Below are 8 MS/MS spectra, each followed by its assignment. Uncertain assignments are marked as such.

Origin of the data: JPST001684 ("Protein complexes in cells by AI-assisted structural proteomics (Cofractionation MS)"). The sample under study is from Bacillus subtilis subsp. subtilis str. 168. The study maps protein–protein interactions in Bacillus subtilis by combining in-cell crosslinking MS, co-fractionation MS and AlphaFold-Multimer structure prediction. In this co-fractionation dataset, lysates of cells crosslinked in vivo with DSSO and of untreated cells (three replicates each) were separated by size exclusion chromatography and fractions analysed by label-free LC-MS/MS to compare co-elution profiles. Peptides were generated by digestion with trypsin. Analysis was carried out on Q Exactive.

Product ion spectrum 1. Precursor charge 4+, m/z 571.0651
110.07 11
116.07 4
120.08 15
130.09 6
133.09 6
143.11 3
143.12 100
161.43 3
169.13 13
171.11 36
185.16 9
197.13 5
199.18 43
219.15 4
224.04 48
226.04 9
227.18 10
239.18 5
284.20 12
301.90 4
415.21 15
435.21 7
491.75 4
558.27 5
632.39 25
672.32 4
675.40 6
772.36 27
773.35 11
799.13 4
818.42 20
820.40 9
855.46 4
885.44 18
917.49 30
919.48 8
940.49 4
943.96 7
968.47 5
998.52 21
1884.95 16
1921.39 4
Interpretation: GLLISAIRDNDPVVFLE(me)HMK, probability 40%
Annotated peaks: a2 at 143.12, int LL-CO at 199.18, b2 at 171.11, y7 at 917.49, y6 at 818.42, y16 at 1884.95, immonium F at 120.08, y3 at 415.21, int PV-CO at 169.13, b3 at 284.20, immonium H at 110.07, int LL at 227.18, y1-NH3 at 130.09, int PV at 197.13, y4 at 558.27

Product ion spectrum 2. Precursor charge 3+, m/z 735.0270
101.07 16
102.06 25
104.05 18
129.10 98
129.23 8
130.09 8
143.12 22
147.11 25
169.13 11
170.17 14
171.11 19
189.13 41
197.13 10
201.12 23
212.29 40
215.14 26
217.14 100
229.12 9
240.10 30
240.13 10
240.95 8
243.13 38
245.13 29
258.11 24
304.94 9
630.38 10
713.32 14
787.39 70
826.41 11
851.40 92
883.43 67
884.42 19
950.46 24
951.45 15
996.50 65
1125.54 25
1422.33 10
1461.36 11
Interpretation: RPNTDELGLEQVGIEM(ox)TDR(me), probability 30%
Annotated peaks: y7 at 851.40, y7-CH4SO at 787.39, b8 at 883.43, b9 at 996.50, y1 at 189.13, b10 at 1125.54, immonium E at 102.06, y8 at 950.46, immonium M at 104.05, immonium Q at 101.07, b6 at 713.32, b7 at 826.41

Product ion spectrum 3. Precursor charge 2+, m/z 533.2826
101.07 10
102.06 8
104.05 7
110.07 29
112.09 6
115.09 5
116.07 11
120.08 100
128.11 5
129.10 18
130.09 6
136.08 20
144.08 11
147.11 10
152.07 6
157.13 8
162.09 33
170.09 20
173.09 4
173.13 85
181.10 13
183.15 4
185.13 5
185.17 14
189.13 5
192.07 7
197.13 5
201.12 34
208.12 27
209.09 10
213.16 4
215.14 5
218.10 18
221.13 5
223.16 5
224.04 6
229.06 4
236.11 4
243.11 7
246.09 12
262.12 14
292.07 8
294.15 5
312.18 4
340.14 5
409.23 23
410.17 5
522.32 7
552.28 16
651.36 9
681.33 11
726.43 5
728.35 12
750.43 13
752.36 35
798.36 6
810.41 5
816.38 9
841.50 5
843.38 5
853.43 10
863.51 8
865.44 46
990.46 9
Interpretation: TVIAESFER(me), probability 60%; else TVIAESFE(me)R, probability 25%
Protein match: Aconitate hydratase A (citB, P09339) | Protein's organism: Bacillus subtilis
Annotated peaks (best match): immonium F at 120.08, a2 at 173.13, y7 at 865.44, y6 at 752.36, b2 at 201.12, y4 at 552.28, immonium E at 102.06, y1 at 189.13

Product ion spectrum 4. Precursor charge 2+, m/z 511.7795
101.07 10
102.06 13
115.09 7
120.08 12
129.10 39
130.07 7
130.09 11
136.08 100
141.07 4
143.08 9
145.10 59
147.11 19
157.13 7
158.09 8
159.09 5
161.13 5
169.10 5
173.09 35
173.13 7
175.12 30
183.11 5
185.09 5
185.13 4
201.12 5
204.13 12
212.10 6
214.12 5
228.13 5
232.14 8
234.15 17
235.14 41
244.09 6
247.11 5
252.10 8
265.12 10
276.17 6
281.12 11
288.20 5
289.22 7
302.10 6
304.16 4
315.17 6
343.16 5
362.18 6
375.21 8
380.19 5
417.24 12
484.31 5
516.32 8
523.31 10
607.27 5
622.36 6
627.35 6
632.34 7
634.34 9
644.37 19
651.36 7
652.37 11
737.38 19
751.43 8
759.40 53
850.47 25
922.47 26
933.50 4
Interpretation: TALDDAFK(me)K, probability 55%; else TALDD(me)AFKK, probability 35%
Protein match: Trigger factor (tig, P80698) | Protein's organism: Bacillus subtilis
Annotated peaks (best match): a2 at 145.10, y1-H2O at 129.10, b2 at 173.09, y7 at 850.47, y1 at 147.11, y6 at 737.38, immonium F at 120.08, y1-NH3 at 130.09, y2 at 289.22, y5 at 622.36, int DDA at 302.10

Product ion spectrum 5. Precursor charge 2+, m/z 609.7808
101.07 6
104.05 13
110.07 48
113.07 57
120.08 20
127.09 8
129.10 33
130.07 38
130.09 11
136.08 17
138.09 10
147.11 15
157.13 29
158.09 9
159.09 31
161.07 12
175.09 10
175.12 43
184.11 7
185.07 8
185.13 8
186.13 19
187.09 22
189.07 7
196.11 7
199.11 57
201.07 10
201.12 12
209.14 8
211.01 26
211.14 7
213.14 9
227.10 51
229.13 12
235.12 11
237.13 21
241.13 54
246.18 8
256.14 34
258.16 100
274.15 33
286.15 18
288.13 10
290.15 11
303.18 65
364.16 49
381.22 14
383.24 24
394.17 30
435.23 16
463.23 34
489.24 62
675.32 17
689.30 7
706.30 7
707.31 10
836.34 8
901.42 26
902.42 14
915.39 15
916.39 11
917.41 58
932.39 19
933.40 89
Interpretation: WVPEW(diox)GEQR, probability 85%
Error: +0.4 ppm | Protein match: Isoleucine--tRNA ligase (ileS, Q45477) | Protein's organism: Bacillus subtilis
Annotated peaks: a2 at 258.16, y7 at 933.40, y2 at 303.18, y4 at 489.24, y1 at 175.12, immonium W at 159.09, b2 at 286.15, y7-H2O at 915.39, b7 at 916.39, y5 at 707.31, y1-NH3 at 158.09, y6 at 836.34, y5-H2O at 689.30, immonium Q at 101.07

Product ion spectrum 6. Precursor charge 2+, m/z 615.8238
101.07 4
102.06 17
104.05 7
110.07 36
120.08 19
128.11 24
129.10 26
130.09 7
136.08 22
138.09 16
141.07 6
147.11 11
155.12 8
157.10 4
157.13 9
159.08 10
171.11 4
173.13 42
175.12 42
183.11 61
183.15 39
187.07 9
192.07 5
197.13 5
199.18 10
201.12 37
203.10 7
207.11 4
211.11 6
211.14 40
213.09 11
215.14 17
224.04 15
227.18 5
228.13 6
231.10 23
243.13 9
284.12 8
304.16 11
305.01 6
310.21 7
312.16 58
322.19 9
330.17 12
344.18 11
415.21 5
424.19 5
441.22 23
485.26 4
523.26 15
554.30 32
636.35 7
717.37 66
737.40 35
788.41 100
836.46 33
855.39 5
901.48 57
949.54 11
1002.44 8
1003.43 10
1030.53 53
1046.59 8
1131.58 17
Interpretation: VTELAYLHER, probability 90%
Error: -6.0 ppm | Protein match: Adenylosuccinate synthetase (purA, P29726) | Protein's organism: Bacillus subtilis | Peptide ends: one end was not made by the enzyme
Annotated peaks: y6 at 788.41, y5 at 717.37, b2-H2O at 183.11, b3-H2O at 312.16, y7 at 901.48, y8 at 1030.53, a2 at 173.13, y1 at 175.12, b2 at 201.12, immonium H at 110.07, y4 at 554.30, y3 at 441.22, int TE at 231.10, immonium Y at 136.08, y9 at 1131.58, int EL-CO at 215.14, immonium E at 102.06, b3 at 330.17, int TEL at 344.18, int TE-H2O at 213.09, y2 at 304.16, int EL at 243.13, int TE-CO at 203.10, y3-NH3 at 424.19

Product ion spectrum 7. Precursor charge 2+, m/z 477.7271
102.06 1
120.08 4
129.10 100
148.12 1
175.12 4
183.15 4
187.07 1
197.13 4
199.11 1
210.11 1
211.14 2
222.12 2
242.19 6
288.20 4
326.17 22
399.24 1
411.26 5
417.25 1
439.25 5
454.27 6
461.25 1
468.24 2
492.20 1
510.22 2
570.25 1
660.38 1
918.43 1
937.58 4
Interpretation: GEVVEELR + an aluminium ion in place of three protons (+23.958 Da) (site open), probability 40%
Annotated peaks: y1 at 175.12, y2 at 288.20, y3 at 417.25, y4 at 570.25, immonium E at 102.06, y3-H2O at 399.24, b2 at 187.07

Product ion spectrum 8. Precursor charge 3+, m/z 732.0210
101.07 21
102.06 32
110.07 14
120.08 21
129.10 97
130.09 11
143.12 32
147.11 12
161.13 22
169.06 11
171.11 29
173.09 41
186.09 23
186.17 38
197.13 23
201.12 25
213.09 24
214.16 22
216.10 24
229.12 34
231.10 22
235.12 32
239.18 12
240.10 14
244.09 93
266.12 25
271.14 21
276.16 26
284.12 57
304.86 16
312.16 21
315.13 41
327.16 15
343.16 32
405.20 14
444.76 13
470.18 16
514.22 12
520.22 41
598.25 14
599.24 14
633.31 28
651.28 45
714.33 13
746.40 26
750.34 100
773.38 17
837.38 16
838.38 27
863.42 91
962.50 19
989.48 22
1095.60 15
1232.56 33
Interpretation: not identified